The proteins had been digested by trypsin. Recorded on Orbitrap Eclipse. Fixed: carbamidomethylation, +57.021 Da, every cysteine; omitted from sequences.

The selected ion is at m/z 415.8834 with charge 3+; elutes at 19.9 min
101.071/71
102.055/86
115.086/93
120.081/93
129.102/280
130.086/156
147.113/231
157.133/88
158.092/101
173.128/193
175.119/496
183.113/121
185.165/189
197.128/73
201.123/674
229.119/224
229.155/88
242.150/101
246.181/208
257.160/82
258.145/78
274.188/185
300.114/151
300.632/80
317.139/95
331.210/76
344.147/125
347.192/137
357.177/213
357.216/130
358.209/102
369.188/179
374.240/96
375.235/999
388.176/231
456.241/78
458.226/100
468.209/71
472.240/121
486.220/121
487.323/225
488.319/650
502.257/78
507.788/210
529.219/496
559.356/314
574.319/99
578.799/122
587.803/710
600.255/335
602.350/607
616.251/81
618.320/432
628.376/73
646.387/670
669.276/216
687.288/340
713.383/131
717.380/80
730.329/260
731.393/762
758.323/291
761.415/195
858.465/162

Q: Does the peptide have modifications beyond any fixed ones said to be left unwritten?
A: Affirmative: deamidation on N5.

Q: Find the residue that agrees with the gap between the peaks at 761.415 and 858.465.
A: The distance between the peaks is 97.050, which fits the residue mass of proline (P), 97.053.

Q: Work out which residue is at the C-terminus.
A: R (arginine).

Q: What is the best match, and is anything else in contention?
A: ACRPN[Deamidated]SALTVR
Probability correct: 99%
Runners-up: none in contention

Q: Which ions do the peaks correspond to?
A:
m/z 158.092: y1-NH3
m/z 173.128: int TV-CO
m/z 175.119: y1
m/z 183.113: int TV-H2O
m/z 201.123: int TV
m/z 257.160: y2-NH3
m/z 274.188: y2
m/z 300.632: b5^2
m/z 317.139: int CR
m/z 344.147: b6^2
m/z 358.209: y3-NH3
m/z 369.188: int RPN[Deamidated]
m/z 375.235: y3
m/z 388.176: b3
m/z 488.319: y4
m/z 507.788: y9^2
m/z 529.219: int CRPN[Deamidated]
m/z 559.356: y5
m/z 578.799: y10-H2O^2
m/z 587.803: y10^2
m/z 600.255: b5
m/z 628.376: y6-H2O
m/z 646.387: y6
m/z 669.276: b6-H2O
m/z 687.288: b6
m/z 730.329: a7
m/z 758.323: b7
m/z 761.415: y7
m/z 858.465: y8

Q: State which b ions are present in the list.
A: b3, b5, b6 and b7.

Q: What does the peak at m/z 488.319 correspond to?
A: m/z 488.319: y4, the last 4 residues (LTVR), charge 1+.